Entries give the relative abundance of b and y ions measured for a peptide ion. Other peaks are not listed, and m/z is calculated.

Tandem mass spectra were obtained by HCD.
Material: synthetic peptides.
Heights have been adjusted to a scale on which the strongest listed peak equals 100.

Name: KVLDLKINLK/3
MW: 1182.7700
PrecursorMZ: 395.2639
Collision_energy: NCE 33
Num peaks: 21
147.113 35 y1
228.171 5 b2
244.166 1 y4++
260.197 30 y2
308.213 15 y5++
341.255 5 b3
364.755 46 y6++
374.240 46 y3
405.776 1 b7++
422.269 11 y7++
456.282 24 b4
462.797 1 b8++
478.811 21 y8++
487.324 100 y4
519.340 1 b9++
528.345 8 y9++
569.366 6 b5
615.419 46 y5
728.503 10 y6
843.530 18 y7
956.614 4 y8

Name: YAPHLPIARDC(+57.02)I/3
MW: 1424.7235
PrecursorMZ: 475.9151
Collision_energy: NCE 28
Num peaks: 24
132.102 4 y1
291.655 4 b5++
292.133 2 y2
332.160 1 b3
340.182 3 b6++
407.159 1 y3
422.721 33 y7++
469.219 23 b4
479.263 5 y8++
510.293 1 b9++
547.792 16 y9++
563.261 4 y4
567.806 1 b10++
582.303 35 b5
596.319 40 y10++
631.837 8 y11++
634.298 44 y5
647.822 5 b11++
679.356 2 b6
747.382 14 y6
792.440 1 b7
844.435 100 y7
957.519 21 y8
1094.578 2 y9

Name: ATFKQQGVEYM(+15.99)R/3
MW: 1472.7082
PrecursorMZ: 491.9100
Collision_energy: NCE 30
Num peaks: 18
173.092 30 b2
175.119 24 y1
243.112 3 y3++
322.154 9 y2
381.201 4 b7++
485.218 43 y3
513.737 2 y8++
576.314 4 b5
577.785 40 y9++
614.260 100 y4
651.319 45 y10++
701.843 14 y11++
704.373 3 b6
713.329 14 y5
761.394 22 b7
770.350 26 y6
898.409 15 y7
1026.467 19 y8

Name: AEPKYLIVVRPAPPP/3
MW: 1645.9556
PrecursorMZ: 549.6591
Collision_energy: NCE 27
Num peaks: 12
116.071 4 y1
201.087 4 b2
213.123 10 y2
310.176 5 y3
585.356 5 b10++
634.367 1 y6
669.401 100 b12++
702.382 4 b6
717.927 5 b13++
733.436 4 y7
815.466 2 b7
832.504 2 y8

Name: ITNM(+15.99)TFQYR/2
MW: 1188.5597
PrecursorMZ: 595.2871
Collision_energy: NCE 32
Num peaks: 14
175.119 34 y1
215.139 39 b2
329.182 11 b3
338.182 56 y2
431.200 9 y6++
466.241 55 y3
476.217 9 b4
488.221 17 y7++
538.745 13 y8++
613.309 72 y4
714.357 100 y5
861.392 43 y6
975.435 94 y7
1076.483 59 y8

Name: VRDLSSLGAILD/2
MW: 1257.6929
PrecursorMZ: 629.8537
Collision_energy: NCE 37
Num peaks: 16
134.045 2 y1
247.129 38 y2
256.177 2 b2
329.680 1 b6++
360.213 1 y3
371.204 3 b3
386.222 1 b7++
414.732 5 b8++
450.251 1 b9++
484.288 2 b4
571.320 3 b5
658.352 9 b6
771.436 4 b7
828.457 36 b8
899.495 100 b9
1012.579 31 b10

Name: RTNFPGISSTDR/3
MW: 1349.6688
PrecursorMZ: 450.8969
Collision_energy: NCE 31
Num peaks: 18
175.119 43 y1
283.132 2 y5++
290.146 4 y2
308.664 3 b5++
372.199 26 b3
391.194 15 y3
393.716 2 b7++
416.712 5 y8++
478.226 31 y4
490.246 4 y9++
519.267 52 b4
565.258 89 y5
673.342 100 b6
678.342 7 y6
735.363 27 y7
786.426 9 b7
832.416 9 y8
873.458 2 b8